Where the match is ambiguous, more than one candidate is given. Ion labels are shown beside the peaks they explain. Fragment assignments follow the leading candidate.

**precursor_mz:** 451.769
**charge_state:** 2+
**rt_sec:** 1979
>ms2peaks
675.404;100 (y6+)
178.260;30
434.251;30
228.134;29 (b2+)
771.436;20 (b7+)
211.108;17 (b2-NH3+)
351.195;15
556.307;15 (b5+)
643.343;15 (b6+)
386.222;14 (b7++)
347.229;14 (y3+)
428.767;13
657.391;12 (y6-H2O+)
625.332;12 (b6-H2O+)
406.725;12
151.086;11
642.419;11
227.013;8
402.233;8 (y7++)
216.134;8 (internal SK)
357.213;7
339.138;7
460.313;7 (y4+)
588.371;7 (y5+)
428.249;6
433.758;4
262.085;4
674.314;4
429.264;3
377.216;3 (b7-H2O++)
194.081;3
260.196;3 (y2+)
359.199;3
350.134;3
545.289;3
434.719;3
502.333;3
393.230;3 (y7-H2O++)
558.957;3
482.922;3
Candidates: {"VQSQISKI": "99%"}
Molecular formula: C39H71N11O13
Monoisotopic mass: 901.5233 Da
Share of listed intensity explained: 60%
Bonds covered: 7 of 7
Residues the ladder does not order: none

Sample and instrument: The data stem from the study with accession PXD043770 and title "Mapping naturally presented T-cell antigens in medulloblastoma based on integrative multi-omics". The sample material stems from Homo sapiens. Experimental condition: material: brain tumor tissue; clinical group: medulloblastoma; extract: HLA class I immunoprecipitation (W6/32). No protease was used to prepare these peptides. Fragment spectra were generated by CID and measured on Orbitrap Fusion Lumos.